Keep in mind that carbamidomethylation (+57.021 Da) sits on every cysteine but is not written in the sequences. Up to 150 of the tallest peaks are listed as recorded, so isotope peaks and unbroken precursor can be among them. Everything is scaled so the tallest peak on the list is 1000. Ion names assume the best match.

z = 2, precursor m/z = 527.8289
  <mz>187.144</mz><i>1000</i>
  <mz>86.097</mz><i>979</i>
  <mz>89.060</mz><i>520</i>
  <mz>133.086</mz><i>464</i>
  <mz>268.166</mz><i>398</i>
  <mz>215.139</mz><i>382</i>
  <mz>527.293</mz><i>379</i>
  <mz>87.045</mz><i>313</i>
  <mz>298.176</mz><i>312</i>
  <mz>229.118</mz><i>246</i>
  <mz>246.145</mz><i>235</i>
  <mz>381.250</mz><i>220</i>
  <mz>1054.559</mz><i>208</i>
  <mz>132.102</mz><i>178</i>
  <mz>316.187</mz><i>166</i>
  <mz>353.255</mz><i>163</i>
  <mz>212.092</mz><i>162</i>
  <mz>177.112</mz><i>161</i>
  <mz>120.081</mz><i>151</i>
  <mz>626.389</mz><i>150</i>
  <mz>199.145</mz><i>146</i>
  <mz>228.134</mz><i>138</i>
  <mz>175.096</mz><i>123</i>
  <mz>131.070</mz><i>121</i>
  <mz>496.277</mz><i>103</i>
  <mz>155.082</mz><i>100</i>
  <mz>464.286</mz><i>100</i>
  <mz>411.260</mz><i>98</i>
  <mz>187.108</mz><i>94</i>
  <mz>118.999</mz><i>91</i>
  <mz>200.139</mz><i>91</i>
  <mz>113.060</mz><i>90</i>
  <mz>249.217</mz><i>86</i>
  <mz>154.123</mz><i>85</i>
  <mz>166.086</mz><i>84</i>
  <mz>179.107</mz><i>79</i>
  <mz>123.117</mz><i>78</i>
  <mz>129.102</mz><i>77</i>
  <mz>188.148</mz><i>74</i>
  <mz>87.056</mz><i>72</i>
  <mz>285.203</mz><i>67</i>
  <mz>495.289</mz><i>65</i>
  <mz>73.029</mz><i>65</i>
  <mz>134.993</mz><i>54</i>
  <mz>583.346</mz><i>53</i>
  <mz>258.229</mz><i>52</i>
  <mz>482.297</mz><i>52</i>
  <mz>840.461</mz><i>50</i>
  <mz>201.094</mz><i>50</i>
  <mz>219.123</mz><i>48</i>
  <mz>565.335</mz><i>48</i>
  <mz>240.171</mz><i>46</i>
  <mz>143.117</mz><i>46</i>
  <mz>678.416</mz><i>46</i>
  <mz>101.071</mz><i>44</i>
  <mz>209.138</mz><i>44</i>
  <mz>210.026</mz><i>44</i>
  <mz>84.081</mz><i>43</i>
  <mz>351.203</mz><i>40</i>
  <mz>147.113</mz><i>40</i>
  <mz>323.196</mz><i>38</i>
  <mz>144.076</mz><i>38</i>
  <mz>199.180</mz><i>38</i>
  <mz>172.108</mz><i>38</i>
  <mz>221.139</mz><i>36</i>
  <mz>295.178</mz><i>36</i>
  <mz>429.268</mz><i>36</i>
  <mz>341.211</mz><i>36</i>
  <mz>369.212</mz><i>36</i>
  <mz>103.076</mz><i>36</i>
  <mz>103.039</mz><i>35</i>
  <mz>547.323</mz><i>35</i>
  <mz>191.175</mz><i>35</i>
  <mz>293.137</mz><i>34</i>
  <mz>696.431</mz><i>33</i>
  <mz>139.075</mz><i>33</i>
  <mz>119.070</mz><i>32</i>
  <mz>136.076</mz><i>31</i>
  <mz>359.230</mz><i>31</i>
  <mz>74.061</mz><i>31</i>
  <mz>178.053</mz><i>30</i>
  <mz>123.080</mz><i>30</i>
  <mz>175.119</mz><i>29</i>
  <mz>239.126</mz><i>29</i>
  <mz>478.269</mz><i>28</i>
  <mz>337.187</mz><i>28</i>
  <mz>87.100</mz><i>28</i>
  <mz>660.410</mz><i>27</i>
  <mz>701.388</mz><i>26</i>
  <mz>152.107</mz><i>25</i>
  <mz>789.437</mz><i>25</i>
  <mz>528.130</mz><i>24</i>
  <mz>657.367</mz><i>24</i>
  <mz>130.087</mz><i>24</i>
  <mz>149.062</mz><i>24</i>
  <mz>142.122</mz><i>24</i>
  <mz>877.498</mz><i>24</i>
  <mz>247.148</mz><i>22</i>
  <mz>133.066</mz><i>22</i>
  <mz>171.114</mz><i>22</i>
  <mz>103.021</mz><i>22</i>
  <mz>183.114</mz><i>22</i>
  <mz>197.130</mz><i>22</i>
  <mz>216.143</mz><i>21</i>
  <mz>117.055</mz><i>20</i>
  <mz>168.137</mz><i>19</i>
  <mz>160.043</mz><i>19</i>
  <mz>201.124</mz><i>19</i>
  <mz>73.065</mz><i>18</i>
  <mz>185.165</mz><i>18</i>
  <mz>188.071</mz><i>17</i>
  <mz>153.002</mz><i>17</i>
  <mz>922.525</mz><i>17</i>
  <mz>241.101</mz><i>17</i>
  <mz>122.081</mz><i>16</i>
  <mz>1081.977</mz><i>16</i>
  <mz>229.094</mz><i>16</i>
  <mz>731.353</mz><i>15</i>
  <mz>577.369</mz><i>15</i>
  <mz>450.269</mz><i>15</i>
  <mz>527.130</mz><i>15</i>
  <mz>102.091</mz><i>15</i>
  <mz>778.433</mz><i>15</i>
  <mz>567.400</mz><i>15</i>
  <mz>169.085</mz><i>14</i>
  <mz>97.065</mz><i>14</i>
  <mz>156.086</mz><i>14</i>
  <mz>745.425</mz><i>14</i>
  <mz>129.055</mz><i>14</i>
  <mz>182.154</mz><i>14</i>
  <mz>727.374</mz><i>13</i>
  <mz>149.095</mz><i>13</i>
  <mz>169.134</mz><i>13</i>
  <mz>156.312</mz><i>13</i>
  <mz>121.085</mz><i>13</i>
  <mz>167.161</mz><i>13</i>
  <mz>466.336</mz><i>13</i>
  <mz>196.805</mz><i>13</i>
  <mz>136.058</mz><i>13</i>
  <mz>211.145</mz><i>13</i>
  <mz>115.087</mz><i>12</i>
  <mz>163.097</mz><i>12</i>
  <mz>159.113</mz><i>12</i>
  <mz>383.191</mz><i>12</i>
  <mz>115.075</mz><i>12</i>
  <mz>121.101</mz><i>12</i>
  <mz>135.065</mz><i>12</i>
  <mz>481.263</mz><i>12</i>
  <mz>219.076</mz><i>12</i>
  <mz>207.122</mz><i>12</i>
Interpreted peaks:
132.102,y1 +I
246.145,y2 +N
359.230,y3 +I
626.389,y6 +PGL
215.139,b2 +TI
316.187,b3 +T
429.268,b4 +L
583.346,b6 +PG
696.431,b7 +L
228.134,y2-H2O
229.118,y2-NH3
197.130,b2-H2O
298.176,b3-H2O
411.260,b4-H2O
565.335,b6-H2O
678.416,b7-H2O
74.061,a1
187.144,a2
268.166,LPG internal
369.212,TLPG internal
381.250,LPGL internal
86.097,immonium L/I
87.056,immonium N
87.100,immonium L/I M+1
188.148,a2 M+1
216.143,b2 M+1
247.148,y2 M+1
Best hit: TITLPGLINI
Probability: 0.99
Formula: C49H87N11O14
From protein: Multifunctional protein URA2 (URA2, P07259)
Species: Saccharomyces cerevisiae
Measured neutral mass: 1053.643 Da
Termini: one end was not made by the enzyme

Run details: Organisms in this study: Chlamydomonas reinhardtii and Saccharomyces cerevisiae. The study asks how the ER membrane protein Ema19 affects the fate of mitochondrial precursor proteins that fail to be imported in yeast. The enzyme used for digestion was trypsin. Spectra from Q Exactive HF. Charge deconvolution was applied to those fragments whose charge was readable.